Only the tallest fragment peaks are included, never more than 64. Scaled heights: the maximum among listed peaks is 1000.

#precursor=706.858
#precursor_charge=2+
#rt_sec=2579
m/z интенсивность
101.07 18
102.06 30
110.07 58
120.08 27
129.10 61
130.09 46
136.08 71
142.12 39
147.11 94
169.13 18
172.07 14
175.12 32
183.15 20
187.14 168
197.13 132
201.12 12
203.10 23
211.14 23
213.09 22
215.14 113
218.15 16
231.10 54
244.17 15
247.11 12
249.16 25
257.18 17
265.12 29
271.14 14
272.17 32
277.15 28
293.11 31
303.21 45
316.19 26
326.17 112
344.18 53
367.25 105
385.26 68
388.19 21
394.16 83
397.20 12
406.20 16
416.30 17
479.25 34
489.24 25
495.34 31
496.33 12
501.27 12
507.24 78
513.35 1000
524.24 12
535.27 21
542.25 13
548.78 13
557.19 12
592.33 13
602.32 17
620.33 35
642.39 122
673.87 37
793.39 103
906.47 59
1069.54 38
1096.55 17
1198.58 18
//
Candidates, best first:
  ITEYLC[Trioxidation]EPLRK 0.90
Modified residues: trioxidation on C6; Chemical formula: C61H101N15O21S; Calculated mass: 1411.7017 Da; Backbone bonds with an ion: 9 of 10; Observed mass: 1411.701 Da; Order taken from the database: I1-T2
What each peak is:
- 147.11: y1
- 303.21: y2
- 416.30: y3
- 513.35: y4
- 642.39: y5
- 793.39: y6
- 397.20: y6(2+)
- 906.47: y7
- 1069.54: y8
- 535.27: y8(2+)
- 1198.58: y9
- 215.14: b2
- 344.18: b3
- 507.24: b4
- 620.33: b5
- 129.10: y1-18
- 130.09: y1-17
- 495.34: y4-18
- 496.33: y4-17
- 197.13: b2-18
- 326.17: b3-18
- 489.24: b4-18
- 602.32: b5-18
- 187.14: a2
- 316.19: a3
- 479.25: a4
- 592.33: a5
- 183.15: internal PL-28
- 203.10: internal TE-28
- 211.14: internal PL
- 213.09: internal TE-18
- 231.10: internal TE
- 249.16: internal YL-28
- 265.12: internal EY-28
- 277.15: internal YL
- 293.11: internal EY
- 367.25: internal PLR
- 388.19: internal EYL-18
- 394.16: internal TEY
- 406.20: internal EYL
- 557.19: internal EYLC[Trioxidation]
- 102.06: immonium E
- 136.08: immonium Y

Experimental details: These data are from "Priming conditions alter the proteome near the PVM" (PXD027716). Material from Mus musculus was analysed. The proteins were cleaved with trypsin. Note that the data were acquired on Q Exactive HF with HCD fragmentation.